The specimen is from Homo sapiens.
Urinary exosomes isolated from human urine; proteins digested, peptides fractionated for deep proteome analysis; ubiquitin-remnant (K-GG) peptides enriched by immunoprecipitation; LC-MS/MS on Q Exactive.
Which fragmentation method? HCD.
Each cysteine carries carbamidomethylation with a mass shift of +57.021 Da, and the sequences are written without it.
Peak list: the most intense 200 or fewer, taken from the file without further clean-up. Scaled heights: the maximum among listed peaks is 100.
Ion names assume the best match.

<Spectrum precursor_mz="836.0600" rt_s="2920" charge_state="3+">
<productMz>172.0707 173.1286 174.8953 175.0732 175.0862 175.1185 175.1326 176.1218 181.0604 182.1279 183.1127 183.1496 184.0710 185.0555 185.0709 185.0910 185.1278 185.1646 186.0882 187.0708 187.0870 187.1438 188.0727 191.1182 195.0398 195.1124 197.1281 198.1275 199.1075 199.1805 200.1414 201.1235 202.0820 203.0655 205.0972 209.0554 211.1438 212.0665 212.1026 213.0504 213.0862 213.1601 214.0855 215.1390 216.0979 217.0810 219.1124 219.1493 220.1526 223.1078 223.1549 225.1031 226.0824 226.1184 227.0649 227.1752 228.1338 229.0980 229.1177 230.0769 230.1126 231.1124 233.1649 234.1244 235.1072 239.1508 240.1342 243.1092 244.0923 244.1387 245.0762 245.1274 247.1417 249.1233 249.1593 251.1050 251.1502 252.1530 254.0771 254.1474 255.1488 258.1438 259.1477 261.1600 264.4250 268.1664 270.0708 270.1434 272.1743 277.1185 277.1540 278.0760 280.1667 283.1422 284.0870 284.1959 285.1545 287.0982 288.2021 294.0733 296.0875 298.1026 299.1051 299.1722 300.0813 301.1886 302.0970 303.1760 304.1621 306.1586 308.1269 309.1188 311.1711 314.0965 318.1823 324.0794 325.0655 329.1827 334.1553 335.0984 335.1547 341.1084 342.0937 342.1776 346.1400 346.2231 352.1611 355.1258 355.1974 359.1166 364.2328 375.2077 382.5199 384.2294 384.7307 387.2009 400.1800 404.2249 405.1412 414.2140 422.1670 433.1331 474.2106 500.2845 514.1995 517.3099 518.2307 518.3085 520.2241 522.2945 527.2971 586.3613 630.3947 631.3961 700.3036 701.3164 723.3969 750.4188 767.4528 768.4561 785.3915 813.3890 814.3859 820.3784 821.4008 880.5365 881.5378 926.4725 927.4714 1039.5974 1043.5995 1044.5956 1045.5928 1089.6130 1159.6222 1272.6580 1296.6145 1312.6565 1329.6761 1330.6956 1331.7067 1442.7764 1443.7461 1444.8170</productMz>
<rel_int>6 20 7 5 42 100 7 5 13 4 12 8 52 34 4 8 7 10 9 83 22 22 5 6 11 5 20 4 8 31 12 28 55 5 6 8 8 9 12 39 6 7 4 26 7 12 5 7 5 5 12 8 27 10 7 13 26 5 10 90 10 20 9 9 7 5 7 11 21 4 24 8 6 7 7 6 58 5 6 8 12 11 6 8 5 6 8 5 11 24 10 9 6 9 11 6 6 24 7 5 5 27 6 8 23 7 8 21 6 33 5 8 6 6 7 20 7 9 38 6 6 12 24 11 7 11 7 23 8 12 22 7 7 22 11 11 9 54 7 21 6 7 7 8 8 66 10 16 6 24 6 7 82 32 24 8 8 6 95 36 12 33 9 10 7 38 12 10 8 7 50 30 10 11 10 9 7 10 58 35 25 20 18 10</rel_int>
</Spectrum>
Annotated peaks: [(175.12, "y1 +R"), (303.18, "y2 +Q"), (404.22, "y3 +T"), (517.31, "y4 +L"), (630.39, "y5 +L"), (767.45, "y6 +H"), (384.23, "y6++"), (880.54, "y7 +L"), (1043.60, "y8 +Y"), (1272.66, "y10 +ND"), (1329.68, "y11 +G"), (1442.78, "y12 +L"), (230.08, "b2 +ND"), (359.12, "b3 +E"), (387.20, "y3-NH3"), (500.28, "y4-NH3"), (750.42, "y6-NH3"), (1312.66, "y11-NH3"), (212.07, "b2-H2O"), (213.05, "b2-NH3"), (341.11, "b3-H2O"), (342.09, "b3-NH3"), (202.08, "a2"), (226.08, "internal GEG-H2O"), (244.09, "internal GEG"), (284.09, "internal DEG-H2O"), (285.15, "internal LGN"), (287.10, "internal GND"), (302.10, "internal DEG"), (364.23, "internal LHL"), (400.18, "internal LGND"), (414.21, "internal YLH"), (527.30, "internal YLHL"), (176.12, "y1 isotope"), (384.73, "y6++ isotope"), (518.31, "y4 isotope"), (631.40, "y5 isotope"), (768.46, "y6 isotope"), (881.54, "y7 isotope"), (1044.60, "y8 isotope"), (1045.59, "y8 2nd isotope")]
Candidate sequences:
1) NDEGEGEFWLGNDYLHLLTQR (99%)
PTMs: none; Formula: C111H160N30O37; Theoretical neutral mass: 2505.1561 Da; Error: +0.8 ppm